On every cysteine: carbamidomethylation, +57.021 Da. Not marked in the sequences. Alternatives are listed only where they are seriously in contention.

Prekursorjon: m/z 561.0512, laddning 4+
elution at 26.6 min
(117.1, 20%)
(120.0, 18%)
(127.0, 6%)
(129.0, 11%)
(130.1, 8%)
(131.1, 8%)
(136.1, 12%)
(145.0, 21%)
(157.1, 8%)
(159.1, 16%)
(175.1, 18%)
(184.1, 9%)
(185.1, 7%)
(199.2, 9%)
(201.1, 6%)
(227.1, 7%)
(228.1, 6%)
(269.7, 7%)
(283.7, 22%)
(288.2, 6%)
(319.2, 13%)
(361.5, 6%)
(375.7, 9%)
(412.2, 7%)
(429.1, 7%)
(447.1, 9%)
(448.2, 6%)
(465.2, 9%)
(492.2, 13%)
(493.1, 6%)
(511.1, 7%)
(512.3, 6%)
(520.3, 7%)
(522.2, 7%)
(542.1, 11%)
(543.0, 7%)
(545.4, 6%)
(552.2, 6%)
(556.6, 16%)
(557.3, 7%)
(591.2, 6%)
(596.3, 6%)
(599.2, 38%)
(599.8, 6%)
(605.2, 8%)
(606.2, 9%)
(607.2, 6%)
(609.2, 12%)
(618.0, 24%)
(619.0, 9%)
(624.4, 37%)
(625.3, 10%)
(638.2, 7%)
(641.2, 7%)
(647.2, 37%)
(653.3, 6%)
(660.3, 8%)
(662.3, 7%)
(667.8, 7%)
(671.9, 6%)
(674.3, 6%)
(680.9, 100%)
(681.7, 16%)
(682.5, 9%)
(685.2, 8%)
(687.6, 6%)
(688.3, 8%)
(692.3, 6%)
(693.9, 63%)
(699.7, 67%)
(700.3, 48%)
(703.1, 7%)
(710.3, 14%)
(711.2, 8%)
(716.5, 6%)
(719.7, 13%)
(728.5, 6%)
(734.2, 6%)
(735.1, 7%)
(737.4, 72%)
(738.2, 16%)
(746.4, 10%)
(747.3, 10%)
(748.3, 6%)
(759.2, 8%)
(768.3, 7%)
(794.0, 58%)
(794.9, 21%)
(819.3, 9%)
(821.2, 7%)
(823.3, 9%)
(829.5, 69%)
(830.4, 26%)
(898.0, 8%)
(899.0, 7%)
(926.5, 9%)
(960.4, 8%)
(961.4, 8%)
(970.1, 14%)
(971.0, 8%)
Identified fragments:
- y1, 175.1
- y2, 288.2
- y4, 492.2
- y5, 605.2
- y6, 734.2
- y8, 960.4
- y10(2+), 624.4
- y12(2+), 737.4
- y13(2+), 794.0
- y14(2+), 829.5
- y15(2+), 898.0
- y15(3+), 599.2
- y16(2+), 926.5
- y17(2+), 970.1
- y17(3+), 647.2
- y19(3+), 699.7
- b2, 145.0
- b6, 447.1
- b9, 768.3
- b16(2+), 819.3
- y1-H2O, 157.1
- b2-H2O, 127.0
- b3-H2O, 184.1
- b6-H2O, 429.1
- a2, 117.1
- y11(2+) or y18(3+), 680.9
- precursor-H2O(4+), 556.6
- immonium F, 120.0
Sequence: GSGTSGHALLLMRPEELGFLR
Posterior probability: 99%
Chemical formula: C98H161N29O29S; Calculated monoisotopic mass: 2240.1736 Da; Bond coverage: 14 of 20; Neutral mass: 2240.176 Da; Order not fixed by the main ion series: G1-S2, G3-T4, M12-R13, P14-E15, G18-F19

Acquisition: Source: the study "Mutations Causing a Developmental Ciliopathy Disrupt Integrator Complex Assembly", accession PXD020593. Organisms in this study: Drosophila melanogaster and Homo sapiens. Experimental condition: strain: S2. The proteins had been digested by trypsin. The instrument used was Orbitrap Fusion. MS2 resolution: low (0.5 m/z tolerance).